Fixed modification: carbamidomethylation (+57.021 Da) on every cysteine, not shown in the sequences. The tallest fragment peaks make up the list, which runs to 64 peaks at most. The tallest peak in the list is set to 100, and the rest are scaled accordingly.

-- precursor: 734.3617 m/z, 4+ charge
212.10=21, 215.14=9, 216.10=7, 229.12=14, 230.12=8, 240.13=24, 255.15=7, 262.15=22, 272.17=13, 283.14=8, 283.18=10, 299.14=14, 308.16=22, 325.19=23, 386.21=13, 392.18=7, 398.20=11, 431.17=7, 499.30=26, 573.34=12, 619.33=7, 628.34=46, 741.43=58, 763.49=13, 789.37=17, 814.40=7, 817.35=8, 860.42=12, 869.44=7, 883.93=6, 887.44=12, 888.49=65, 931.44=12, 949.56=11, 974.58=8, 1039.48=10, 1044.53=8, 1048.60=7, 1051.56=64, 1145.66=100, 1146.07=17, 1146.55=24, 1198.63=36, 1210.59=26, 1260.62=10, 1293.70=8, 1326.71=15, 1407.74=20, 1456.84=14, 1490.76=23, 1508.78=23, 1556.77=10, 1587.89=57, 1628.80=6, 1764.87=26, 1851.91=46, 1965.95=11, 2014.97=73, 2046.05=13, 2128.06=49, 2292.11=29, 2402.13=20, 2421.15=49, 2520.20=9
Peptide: VSAGTVEYLYSHADDKFYFLELNPR
Reliability: near certain, 99%
Alternative assignments: -
Elemental formula: C136H196N32O41 | Theoretical neutral mass: 2933.4236 Da | Intensity explained: 55% | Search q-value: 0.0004 | Termini: one end was not made by the enzyme | Residues whose order the peaks leave open: V1-V6, P24-R25
Identified fragments: 2014.97 y16+ | 888.49 y7+ | 1051.56 y8+ | 741.43 y6+ | 2128.06 y17+ | 1851.91 y15+ | 628.34 y5+ | 1198.63 y9+ | 1210.59 y19++ | 1764.87 y14+ | 499.30 y4+ | 240.13 b3-H2O+ | 325.19 int LNP | 212.10 int NP | 2402.13 y19-H2O+ | 1146.07 y18++ | 789.37 b8-H2O+ | 1326.71 y10+ | 229.12 int VE | 272.17 y2+ | 386.21 y3+ | 398.20 b5-H2O+ | 1556.77 y12+ | 230.12 int AGT | 814.40 y13++ | 216.10 int SAG | 255.15 y2-NH3+ | 392.18 int VEY

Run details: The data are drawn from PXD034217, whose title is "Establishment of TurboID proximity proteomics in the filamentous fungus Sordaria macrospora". Sampled organism(s): Sordaria macrospora. Experimental condition: material: mycelium; medium: Sordaria Westergaard's medium with 50 nM biotin and 40 mg/L arginine; time: 4 days growth; treatment: biotin boost 10 µM, 30 min; extract: biotin affinity purification (Strep-Tactin). Digestion: trypsin. Data were collected on Q Exactive HF. Charge deconvolution was applied to those fragments whose charge was readable.